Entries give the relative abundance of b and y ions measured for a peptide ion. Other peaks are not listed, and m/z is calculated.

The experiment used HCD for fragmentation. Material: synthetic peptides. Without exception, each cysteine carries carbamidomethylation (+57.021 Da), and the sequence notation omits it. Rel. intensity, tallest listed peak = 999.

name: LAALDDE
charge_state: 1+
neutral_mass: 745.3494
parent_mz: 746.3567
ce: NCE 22
mz_array: [148.060, 185.128, 256.166, 263.087, 369.250, 378.114, 484.277, 491.198, 562.235, 599.304, 633.273]
intensity_array: [180, 110, 440, 80, 739, 110, 999, 599, 829, 959, 110]
assignment: ["y1", "b2", "b3", "y2", "b4", "y3", "b5", "y4", "y5", "b6", "y6"]

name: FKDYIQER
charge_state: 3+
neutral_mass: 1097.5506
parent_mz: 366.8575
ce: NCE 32
mz_array: [175.119, 276.171, 304.162, 391.198, 432.220, 476.248, 545.304, 554.261, 667.345, 708.367, 823.394]
intensity_array: [729, 160, 390, 290, 999, 10, 70, 150, 10, 50, 60]
assignment: ["y1", "b2", "y2", "b3", "y3", "y7 2+", "y4", "b4", "b5", "y5", "y6"]

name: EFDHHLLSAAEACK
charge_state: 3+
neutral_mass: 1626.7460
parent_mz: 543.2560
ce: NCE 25
mz_array: [147.113, 307.143, 378.181, 390.177, 446.719, 490.235, 507.223, 525.754, 550.282, 561.272, 578.260, 618.811, 625.794, 649.297, 666.263, 676.325, 736.329, 749.859, 779.347, 849.413]
intensity_array: [160, 100, 190, 160, 290, 170, 150, 80, 60, 70, 380, 80, 60, 400, 160, 220, 999, 60, 190, 300]
assignment: ["y1", "y2", "y3", "b6 2+", "b7 2+", "b8 2+", "y4", "b9 2+", "y10 2+", "b10 2+", "y5", "y11 2+", "b11 2+", "y6", "b5", "y12 2+", "y7", "y13 2+", "b6", "y8"]

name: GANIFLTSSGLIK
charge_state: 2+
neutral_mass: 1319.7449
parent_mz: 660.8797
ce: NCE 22
mz_array: [129.066, 147.113, 243.109, 260.197, 356.193, 373.281, 430.302, 483.287, 503.261, 517.334, 539.829, 596.850, 604.366, 616.345, 705.414, 717.393, 804.425, 818.498, 965.567, 1061.563, 1078.651, 1174.647]
intensity_array: [30, 90, 470, 70, 490, 30, 70, 10, 230, 100, 10, 60, 230, 180, 509, 60, 20, 549, 999, 20, 80, 30]
assignment: ["b2", "y1", "b3", "y2", "b4", "y3", "y4", "y9 2+", "b5", "y5", "y10 2+", "y11 2+", "y6", "b6", "y7", "b7", "b8", "y8", "y9", "b11", "y10", "b12"]

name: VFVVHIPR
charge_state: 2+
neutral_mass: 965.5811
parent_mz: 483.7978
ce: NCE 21
mz_array: [175.119, 247.144, 261.661, 272.172, 311.195, 346.213, 360.729, 385.256, 434.264, 445.281, 522.315, 582.340, 621.383, 695.424, 720.452, 867.520]
intensity_array: [30, 839, 130, 340, 290, 629, 999, 330, 619, 140, 929, 160, 749, 210, 769, 70]
assignment: ["y1", "b2", "y4 2+", "y2", "y5 2+", "b3", "y6 2+", "y3", "y7 2+", "b4", "y4", "b5", "y5", "b6", "y6", "y7"]

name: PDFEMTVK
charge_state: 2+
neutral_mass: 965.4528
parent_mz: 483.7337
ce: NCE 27
mz_array: [147.113, 213.087, 246.181, 347.229, 360.155, 478.269, 489.198, 607.312, 620.238, 721.286, 754.380, 869.407]
intensity_array: [200, 430, 70, 80, 70, 140, 90, 150, 50, 60, 739, 999]
assignment: ["y1", "b2", "y2", "y3", "b3", "y4", "b4", "y5", "b5", "b6", "y6", "y7"]

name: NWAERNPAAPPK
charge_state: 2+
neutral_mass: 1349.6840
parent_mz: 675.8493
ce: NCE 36
mz_array: [147.113, 244.166, 301.130, 341.218, 372.167, 386.180, 412.255, 434.707, 470.225, 505.744, 580.345, 657.310, 771.353, 868.406, 939.443, 979.532, 1010.480, 1050.569]
intensity_array: [70, 599, 70, 999, 30, 40, 70, 50, 70, 20, 20, 70, 170, 30, 170, 20, 789, 70]
assignment: ["y1", "y2", "b2", "y3", "b3", "b6 2+", "y4", "b7 2+", "b8 2+", "b9 2+", "y6", "b5", "b6", "b7", "b8", "y9", "b9", "y10"]

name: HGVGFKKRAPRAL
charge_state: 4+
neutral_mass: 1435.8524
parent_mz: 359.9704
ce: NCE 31
mz_array: [195.088, 294.156, 304.184, 342.219, 351.178, 362.901, 381.908, 406.267, 433.938, 456.293, 470.314, 498.246, 527.330, 543.848, 572.359]
intensity_array: [230, 160, 60, 120, 509, 100, 70, 999, 80, 130, 779, 100, 120, 120, 500]
assignment: ["b2", "b3", "b8 3+", "y6 2+", "b4", "y9 3+", "y10 3+", "y7 2+", "y12 3+", "y4", "y8 2+", "b5", "y5", "y9 2+", "y10 2+"]

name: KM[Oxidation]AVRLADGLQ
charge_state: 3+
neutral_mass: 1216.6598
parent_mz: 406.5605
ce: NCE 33
mz_array: [147.076, 260.160, 276.138, 301.676, 358.218, 393.736, 451.250, 479.761, 536.303, 602.344, 901.492, 958.514]
intensity_array: [999, 14, 28, 42, 28, 127, 281, 703, 98, 14, 14, 183]
assignment: ["y1", "y2", "b2", "b5 2+", "b6 2+", "b7 2+", "b8 2+", "b9 2+", "b10 2+", "b5", "b8", "b9"]

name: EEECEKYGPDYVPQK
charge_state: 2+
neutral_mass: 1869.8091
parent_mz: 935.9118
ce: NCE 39
mz_array: [147.113, 259.092, 275.171, 372.224, 388.135, 471.293, 548.166, 677.208, 903.457, 968.367, 1025.388, 1066.520, 1237.468]
intensity_array: [60, 90, 130, 999, 50, 50, 30, 10, 30, 70, 40, 30, 20]
assignment: ["y1", "b2", "y2", "y3", "b3", "y4", "b4", "b5", "y8", "b7", "b8", "y9", "b10"]

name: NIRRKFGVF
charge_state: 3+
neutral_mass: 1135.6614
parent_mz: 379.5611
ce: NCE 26
mz_array: [166.086, 334.719, 436.764, 455.275, 486.299]
intensity_array: [659, 10, 280, 10, 999]
assignment: ["y1", "b5 2+", "b7 2+", "y7 2+", "b8 2+"]

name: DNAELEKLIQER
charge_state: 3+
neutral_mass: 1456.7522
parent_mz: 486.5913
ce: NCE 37
mz_array: [175.119, 230.077, 301.114, 304.162, 393.745, 432.220, 458.267, 514.809, 545.304, 579.330, 614.848, 658.388, 786.483, 913.463, 915.526, 1028.610]
intensity_array: [300, 390, 70, 100, 250, 609, 70, 120, 889, 50, 50, 999, 559, 10, 310, 90]
assignment: ["y1", "b2", "b3", "y2", "y6 2+", "y3", "y7 2+", "y8 2+", "y4", "y9 2+", "y10 2+", "y5", "y6", "b8", "y7", "y8"]